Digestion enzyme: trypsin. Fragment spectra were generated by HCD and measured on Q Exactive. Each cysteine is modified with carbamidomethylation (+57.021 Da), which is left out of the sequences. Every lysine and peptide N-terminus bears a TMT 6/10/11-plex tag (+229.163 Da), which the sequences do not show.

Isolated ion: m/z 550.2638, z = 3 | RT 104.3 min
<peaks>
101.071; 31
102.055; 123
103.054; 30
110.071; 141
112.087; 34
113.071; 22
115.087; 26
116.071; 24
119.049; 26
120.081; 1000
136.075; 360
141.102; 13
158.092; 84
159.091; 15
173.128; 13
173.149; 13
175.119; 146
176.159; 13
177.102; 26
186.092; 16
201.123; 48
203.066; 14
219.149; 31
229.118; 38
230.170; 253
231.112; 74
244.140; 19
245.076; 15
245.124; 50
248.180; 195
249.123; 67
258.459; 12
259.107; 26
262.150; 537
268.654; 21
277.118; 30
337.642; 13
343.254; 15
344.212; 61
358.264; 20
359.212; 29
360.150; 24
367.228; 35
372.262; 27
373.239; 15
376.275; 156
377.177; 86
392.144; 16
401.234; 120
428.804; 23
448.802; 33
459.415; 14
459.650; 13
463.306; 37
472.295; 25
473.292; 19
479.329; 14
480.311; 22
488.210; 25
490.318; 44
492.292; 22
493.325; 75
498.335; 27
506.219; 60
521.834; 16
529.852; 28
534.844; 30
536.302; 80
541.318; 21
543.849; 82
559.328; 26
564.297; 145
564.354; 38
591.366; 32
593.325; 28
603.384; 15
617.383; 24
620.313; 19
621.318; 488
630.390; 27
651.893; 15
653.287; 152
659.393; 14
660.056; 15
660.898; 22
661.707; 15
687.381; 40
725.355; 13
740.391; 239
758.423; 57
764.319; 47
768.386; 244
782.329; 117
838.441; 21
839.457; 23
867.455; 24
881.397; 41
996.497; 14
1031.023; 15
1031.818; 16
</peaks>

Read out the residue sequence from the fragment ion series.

The precursor at m/z 550.2638 with charge 3+ has a neutral mass of 1647.770 Da.

y series, read from the C-terminus, starting from water plus a proton (19.018):
y1 175.119: +156.101 = R
y2 262.150: +87.031 = S
y3 377.177: +115.027 = D
y4 506.219: +129.042 = E
y5 653.287: +147.068 = F
y6 782.329: +129.042 = E
y7 881.397: +99.068 = V
Gap from the last y ion to MH+: 767.38 = a gap that this step does not resolve

Beginning at a proton (1.007), read the b ions from the N-terminus:
b1 344.212: +343.205 = N with the terminal +229.16
b2 401.234: +57.022 = G
b3 564.297: +163.063 = Y
b4 621.318: +57.021 = G
b5 768.386: +147.068 = F
b6 867.455: +99.069 = V
b7 996.497: +129.042 = E

Assigned peptide NGYGFVEFEDSR, theoretical mass 1647.773 Da.

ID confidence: firm
Marked peaks:
y1 175.119
y2 262.150
y3 377.177
y4 506.219
y5 653.287
y6 782.329
y7 881.397
b1 344.212
b2 401.234
b3 564.297
b4 621.318
b5 768.386
b6 867.455
b7 996.497
y1-NH3 158.092
y2-H2O 244.140
y2-NH3 245.124
y3-NH3 360.150
y4-H2O 488.210
y6-H2O 764.319
a2 373.239
a3 536.302
a4 593.325
a5 740.391
a6 839.457
int. VE-CO 201.123
int. DS 203.066
int. VE 229.118
int. ED 245.076
int. EF-CO 249.123
int. EF-H2O 259.107
int. EF 277.118
int. FED 392.144
immonium E 102.055
immonium R-NH3 112.087
immonium F 120.081
immonium Y 136.075
intact tag 230.170